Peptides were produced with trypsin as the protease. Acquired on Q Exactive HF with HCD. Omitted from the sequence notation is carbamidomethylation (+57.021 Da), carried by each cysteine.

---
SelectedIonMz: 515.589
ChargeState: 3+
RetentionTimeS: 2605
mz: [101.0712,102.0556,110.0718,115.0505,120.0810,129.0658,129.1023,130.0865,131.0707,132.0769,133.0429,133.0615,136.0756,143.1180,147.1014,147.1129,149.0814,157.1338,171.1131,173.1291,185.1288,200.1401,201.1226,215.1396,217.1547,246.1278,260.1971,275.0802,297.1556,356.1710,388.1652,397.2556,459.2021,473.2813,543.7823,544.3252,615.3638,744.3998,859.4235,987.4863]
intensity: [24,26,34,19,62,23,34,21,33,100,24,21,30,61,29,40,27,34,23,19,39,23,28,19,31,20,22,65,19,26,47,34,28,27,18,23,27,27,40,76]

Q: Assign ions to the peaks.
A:
y1 +K	147.1129
y2 +I	260.1971
y3 +H	397.2556
y4 +F	544.3252
y5 +A	615.3638
y6 +E	744.3998
y7 +D	859.4235
y9 +GA	987.4863
y10²⁺ +V	543.7823
b2 +NC	275.0802
b3 +L	388.1652
b4 +A	459.2021
y1-H2O	129.1023
y1-NH3	130.0865
internal GA-CO	101.0712
internal GA	129.0658
internal AV-CO	143.1180
internal LA-CO	157.1338
internal AV	171.1131
internal LA	185.1288
internal AFH	356.1710
imm E	102.0556
imm H	110.0718
imm F	120.0810
imm C(cam)	133.0429

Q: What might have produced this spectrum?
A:
#1 NCLAVGADEAFHIK | confident, 99%

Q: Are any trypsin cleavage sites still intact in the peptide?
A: No missed sites.

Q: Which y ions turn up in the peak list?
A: y1, y2, y3, y4, y5, y6, y7, y9 and y10.